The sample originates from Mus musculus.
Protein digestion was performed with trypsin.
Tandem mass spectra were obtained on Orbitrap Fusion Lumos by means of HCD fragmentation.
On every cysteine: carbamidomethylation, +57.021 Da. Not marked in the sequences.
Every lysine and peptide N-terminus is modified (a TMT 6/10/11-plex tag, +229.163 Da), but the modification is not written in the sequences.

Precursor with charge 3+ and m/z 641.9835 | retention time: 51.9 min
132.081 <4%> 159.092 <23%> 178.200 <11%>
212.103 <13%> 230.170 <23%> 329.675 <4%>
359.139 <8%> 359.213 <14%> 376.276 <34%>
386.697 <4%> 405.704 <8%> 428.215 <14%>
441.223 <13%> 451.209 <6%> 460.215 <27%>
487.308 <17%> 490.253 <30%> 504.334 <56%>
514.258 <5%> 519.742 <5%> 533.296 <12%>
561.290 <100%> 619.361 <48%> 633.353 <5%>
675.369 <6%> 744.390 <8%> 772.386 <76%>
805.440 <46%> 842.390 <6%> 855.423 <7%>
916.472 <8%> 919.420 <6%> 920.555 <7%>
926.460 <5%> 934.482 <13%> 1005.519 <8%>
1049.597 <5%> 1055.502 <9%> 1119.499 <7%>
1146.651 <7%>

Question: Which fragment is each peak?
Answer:
| m/z | ion |
|---|---|
| 159.092 | Imm-W |
| 212.103 | internal PN |
| 230.170 | tag ion |
| 359.139 | internal PNM[+15.9949] |
| 359.213 | b1 |
| 376.276 | y1 |
| 487.308 | y2-NH3 |
| 490.253 | b2 |
| 504.334 | y2 |
| 533.296 | a3 |
| 561.290 | b3 |
| 619.361 | y3 |
| 744.390 | a5 |
| 772.386 | b5 |
| 805.440 | y4 |
| 855.423 | b6-CH4SO |
| 916.472 | y5-H2O |
| 919.420 | b6 |
| 926.460 | b7-CH4SO |
| 934.482 | y5 |
| 1005.519 | y6 |
| 1055.502 | b8-CH4SO |
| 1119.499 | b8 |

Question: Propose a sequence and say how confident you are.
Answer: EMAPNM[+15.9949]AEWDQK
Certainty: firm

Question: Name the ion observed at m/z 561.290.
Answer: That's b3 at m/z 561.290, in other words the first 3 residues (EMA), charge 1+.